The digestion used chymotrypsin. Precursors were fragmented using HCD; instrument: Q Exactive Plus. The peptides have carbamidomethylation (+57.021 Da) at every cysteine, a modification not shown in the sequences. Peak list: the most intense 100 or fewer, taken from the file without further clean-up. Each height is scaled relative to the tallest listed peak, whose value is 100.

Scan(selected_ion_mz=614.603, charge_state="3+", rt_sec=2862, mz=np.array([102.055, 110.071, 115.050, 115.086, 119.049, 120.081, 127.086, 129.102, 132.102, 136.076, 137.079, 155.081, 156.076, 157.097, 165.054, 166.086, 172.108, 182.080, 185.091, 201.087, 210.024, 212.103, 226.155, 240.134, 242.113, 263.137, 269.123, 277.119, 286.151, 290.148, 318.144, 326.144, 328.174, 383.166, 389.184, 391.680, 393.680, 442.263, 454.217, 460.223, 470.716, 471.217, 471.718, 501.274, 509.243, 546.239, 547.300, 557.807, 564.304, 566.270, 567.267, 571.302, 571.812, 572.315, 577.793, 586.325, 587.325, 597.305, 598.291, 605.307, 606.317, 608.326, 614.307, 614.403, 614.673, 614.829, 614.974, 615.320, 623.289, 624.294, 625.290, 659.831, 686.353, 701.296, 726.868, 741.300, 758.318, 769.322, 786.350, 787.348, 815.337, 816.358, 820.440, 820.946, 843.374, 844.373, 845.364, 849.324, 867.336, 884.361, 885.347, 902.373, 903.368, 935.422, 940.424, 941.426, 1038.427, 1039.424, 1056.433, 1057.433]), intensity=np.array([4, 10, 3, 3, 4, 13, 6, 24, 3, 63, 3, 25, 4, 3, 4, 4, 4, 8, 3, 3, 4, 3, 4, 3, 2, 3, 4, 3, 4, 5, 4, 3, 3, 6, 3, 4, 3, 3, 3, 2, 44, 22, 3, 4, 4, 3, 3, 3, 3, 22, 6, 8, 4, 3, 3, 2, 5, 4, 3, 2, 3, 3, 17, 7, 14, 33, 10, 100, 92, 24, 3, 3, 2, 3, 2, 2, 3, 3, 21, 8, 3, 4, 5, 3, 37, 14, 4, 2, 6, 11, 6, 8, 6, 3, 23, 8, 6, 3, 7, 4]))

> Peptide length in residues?
22 amino acid residues.

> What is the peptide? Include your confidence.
{"GGGPGGGNFGGSPGYGGGRGGY": "near certain, 99%"}

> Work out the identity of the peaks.
y7: 623.289
immonium Y: 136.076
y10++: 470.716
y9: 843.374
GP internal: 155.081
y7 iso1: 624.294
y10: 940.424
y10++ iso1: 471.217
y6: 566.270
y8: 786.350
y9 iso1: 844.373
immonium F: 120.081
b12-H2O: 884.361
y1: 182.080
y10 iso1: 941.426
b12: 902.373
a11: 787.348
b14: 1056.433
b6: 383.166
b12-NH3: 885.347
b12 iso1: 903.368
GP-CO internal: 127.086
b14-H2O: 1038.427
b14 iso1: 1057.433
b4: 269.123
PGY internal: 318.144
y5: 509.243
b9: 701.296
b11: 815.337
SP-CO internal: 157.097
immonium Y iso1: 137.079
y8++: 393.680
GGGR internal: 328.174
SP internal: 185.091
y8-NH3: 769.322
b5: 326.144
b2: 115.050
y10++ iso2: 471.718
b10: 758.318
GGP internal: 212.103
b14-H2O iso1: 1039.424
b10-NH3: 741.300
GSP internal: 242.113

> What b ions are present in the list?
b2, b4, b5, b6, b9, b10, b11, b12 and b14.

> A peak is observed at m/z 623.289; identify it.
The identity of the m/z 623.289 peak is y7: the last 7 residues (GGGRGGY), charge 1+.